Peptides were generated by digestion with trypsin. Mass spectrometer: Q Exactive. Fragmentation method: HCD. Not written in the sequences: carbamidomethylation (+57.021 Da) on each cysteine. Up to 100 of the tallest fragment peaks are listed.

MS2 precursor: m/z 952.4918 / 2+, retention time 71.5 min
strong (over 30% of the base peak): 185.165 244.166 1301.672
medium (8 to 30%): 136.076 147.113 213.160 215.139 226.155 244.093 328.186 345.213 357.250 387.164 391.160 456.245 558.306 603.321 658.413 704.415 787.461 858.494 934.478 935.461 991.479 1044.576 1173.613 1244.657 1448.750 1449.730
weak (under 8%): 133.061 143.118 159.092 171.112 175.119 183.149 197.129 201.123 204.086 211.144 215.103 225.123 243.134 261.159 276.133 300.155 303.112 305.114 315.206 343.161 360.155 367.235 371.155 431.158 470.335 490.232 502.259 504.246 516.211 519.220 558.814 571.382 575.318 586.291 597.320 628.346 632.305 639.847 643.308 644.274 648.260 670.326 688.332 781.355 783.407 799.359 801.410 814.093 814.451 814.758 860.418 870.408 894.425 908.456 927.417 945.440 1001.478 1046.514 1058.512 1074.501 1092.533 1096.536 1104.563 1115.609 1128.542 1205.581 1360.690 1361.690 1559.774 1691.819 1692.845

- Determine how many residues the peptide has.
  The peptide has 17 residues.

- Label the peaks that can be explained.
  y1 +K 147.113
y2 +P 244.166
y3 +I 357.250
y4 +I 470.335
y5 +T 571.382
y6 +S 658.413
y7 +E 787.461
y8 +A 858.494
y9 +W 1044.576
y10 +E 1173.613
y11 +A 1244.657
y12 +G 1301.672
y13 +F 1448.750
y15 +DQ 1691.819
b2 +LV 213.160
b3 +D 328.186
b4 +Q 456.245
b5 +F 603.321
b8 +GAE 860.418
y2-H2O 226.155
y14-NH3 1559.774
b5-NH3 586.291
b6-NH3 643.308
a2 185.165
a5 575.318
int(IP-CO) 183.149
int(TI-H2O) 197.129
int(IP) 211.144
int(VD) 215.103
int(TI) 215.139
int(DQ) 244.093
int(QF) 276.133
int(VDQ) 343.161
int(AEW) 387.164
int(DQF) 391.160
int(VDQF) 490.232
int(EWAE) 516.211
immonium W 159.092

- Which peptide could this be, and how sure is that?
  LVDQFGAEWAESTIIPK
Certainty: 0.99